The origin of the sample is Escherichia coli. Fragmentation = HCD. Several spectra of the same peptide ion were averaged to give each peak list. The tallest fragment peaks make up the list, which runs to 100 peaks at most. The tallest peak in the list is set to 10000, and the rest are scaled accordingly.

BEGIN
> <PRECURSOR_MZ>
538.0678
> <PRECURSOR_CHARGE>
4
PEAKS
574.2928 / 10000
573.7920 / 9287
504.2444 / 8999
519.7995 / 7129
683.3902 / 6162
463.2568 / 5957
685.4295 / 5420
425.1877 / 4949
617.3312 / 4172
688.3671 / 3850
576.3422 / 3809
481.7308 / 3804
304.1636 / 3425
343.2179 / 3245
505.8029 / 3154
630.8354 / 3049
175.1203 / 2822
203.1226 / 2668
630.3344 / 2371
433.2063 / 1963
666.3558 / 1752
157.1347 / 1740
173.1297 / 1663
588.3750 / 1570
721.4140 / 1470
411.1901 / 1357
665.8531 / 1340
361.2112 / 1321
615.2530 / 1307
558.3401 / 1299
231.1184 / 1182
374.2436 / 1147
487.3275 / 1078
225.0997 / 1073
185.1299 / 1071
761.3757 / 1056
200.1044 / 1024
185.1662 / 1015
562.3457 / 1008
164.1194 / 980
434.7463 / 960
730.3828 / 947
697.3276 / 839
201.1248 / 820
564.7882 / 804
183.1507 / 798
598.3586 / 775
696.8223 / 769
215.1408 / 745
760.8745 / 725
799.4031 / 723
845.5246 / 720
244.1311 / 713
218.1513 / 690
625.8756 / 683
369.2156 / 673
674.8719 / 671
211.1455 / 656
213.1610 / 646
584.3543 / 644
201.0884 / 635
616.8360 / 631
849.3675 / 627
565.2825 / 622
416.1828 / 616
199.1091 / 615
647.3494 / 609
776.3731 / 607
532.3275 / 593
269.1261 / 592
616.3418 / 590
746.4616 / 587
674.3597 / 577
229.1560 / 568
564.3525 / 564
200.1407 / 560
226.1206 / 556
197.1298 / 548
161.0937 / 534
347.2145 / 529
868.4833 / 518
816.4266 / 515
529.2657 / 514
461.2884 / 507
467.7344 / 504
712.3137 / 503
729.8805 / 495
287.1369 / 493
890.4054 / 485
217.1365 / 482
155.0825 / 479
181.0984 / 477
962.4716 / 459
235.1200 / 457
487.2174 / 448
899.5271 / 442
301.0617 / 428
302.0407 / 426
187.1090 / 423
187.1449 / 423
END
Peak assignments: 200.1407 y2-H2O | 201.1248 y2-NH3 | 218.1513 y2 | 343.2179 y7^2 | 361.2112 b7^2 | 369.2156 int PTIG | 374.2436 y4 | 434.7463 b8^2 | 463.2568 b9^2 | 487.3275 y5 | 519.7995 b10^2 | 576.3422 b11^2 | 584.3543 b6 | 588.3750 y6 | 625.8756 b12^2 | 674.8719 b13-NH3^2 | 683.3902 b13^2 | 685.4295 y7 | 721.4140 b7 | 868.4833 b8 | 899.5271 y9
Peptide matches:
1. RLGVASHFGLLVDVPTIGVAK (0.99)
Formula: C99H165N27O26 | Monoisotopic mass: 2148.2419 Da | Share of listed intensity explained: 28% | Protein: Endonuclease V (nfi, P68739) | Residues: 112-132 | Taxon: Escherichia coli | Order taken from the database: R1-S6, G18-V19, A20-K21